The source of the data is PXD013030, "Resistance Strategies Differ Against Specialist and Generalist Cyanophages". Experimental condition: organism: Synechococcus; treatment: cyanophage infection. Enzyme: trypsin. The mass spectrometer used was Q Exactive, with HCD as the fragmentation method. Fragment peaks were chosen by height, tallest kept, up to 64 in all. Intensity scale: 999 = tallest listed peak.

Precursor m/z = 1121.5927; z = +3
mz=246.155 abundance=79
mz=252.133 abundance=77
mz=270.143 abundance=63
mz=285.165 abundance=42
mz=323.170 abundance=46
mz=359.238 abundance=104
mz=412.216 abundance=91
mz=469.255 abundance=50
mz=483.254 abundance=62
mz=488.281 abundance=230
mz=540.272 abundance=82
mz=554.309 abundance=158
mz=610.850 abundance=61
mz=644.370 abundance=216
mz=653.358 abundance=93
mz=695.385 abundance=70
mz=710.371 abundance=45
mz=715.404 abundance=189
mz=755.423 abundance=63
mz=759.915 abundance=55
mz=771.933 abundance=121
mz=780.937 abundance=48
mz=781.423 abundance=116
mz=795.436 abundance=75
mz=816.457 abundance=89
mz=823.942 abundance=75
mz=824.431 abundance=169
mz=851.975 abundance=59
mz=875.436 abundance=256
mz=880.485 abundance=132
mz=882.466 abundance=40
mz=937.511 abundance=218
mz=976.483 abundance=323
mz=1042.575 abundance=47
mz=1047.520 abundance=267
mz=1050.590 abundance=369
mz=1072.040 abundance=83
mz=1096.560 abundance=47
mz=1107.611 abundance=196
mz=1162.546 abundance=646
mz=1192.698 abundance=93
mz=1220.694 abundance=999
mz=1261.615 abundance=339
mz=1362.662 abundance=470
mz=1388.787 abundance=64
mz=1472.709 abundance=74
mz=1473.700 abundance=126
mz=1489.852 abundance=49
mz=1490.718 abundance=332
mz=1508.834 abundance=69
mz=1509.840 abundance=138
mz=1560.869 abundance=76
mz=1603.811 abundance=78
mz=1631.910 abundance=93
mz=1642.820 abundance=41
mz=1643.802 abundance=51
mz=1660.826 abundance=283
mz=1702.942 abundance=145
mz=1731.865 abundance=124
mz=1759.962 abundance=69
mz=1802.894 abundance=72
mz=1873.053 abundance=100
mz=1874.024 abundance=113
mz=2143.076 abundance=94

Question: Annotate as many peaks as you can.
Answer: y2 (246.155), internal-PAT-H2O (252.133), internal-PAT (270.143), b2 (285.165), y3 (359.238), internal-PATAA (412.216), b8 2+ (469.255), internal-PATAAA (483.254), y4 (488.281), b10 2+ (554.309), b11 2+ (610.850), y6 (644.370), b6 (695.385), y7 (715.404), b15-H2O 2+ (771.933), b15 2+ (780.937), b16 2+ (816.457), b17 2+ (851.975), y8 (875.436), b18 2+ (880.485), b8 (937.511), y9 (976.483), b21-H2O 2+ (1042.575), y10 (1047.520), b9 (1050.590), y22 2+ (1072.040), b10 (1107.611), y11 (1162.546), a11 (1192.698), b11 (1220.694), y12 (1261.615), y13 (1362.662), b13 (1388.787), y14-H2O (1472.709), y14-NH3 (1473.700), y14 (1490.718), b15 (1560.869), y15 (1603.811), b16 (1631.910), y16-H2O (1642.820), y16-NH3 (1643.802), y16 (1660.826), b17 (1702.942), y17 (1731.865), b18 (1759.962), y18 (1802.894), b19 (1873.053), y22 (2143.076)

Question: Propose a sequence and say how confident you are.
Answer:
1. RQPEALELIGLPATAAAGLQTVDATC[Carbamidomethyl]AGVELAR: 99%

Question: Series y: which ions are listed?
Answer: y2, y3, y4, y6, y7, y8, y9, y10, y11, y12, y13, y14, y15, y16, y17, y18 and y22.

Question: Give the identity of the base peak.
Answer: m/z 1220.694, ion b11, the first 11 residues (RQPEALELIGL), charge 1+.

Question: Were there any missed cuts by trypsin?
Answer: 1, C-terminal to R1.